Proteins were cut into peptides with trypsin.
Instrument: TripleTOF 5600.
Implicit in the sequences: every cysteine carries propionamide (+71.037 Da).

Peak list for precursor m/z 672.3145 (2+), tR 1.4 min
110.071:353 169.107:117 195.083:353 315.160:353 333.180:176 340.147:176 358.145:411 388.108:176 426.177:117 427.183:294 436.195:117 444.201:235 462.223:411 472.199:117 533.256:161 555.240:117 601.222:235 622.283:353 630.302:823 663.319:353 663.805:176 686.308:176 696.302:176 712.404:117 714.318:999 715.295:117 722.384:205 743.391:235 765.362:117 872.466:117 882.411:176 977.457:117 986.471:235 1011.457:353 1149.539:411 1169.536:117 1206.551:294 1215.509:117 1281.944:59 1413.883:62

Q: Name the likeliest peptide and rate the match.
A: HGYNELPAEEGK
Estimated probability: 99%

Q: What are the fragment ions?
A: 714.318 -> b(6); 630.302 -> y(6); 358.145 -> b(3); 462.223 -> y(4); 1149.539 -> y(10); 110.071 -> immonium H; 663.319 -> precursor-H2O++; 1011.457 -> b(9); 427.183 -> internal-PAEE; 1206.551 -> y(11); 444.201 -> y(4)-H2O; 743.391 -> y(7); 986.471 -> y(9); 333.180 -> y(3); 340.147 -> b(3)-H2O; 663.805 -> precursor-NH3++; 696.302 -> b(6)-H2O; 882.411 -> b(8); 533.256 -> y(5); 472.199 -> b(4)

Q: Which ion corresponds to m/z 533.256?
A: m/z 533.256 corresponds to y(5), i.e. the last 5 residues (AEEGK), charge 1+.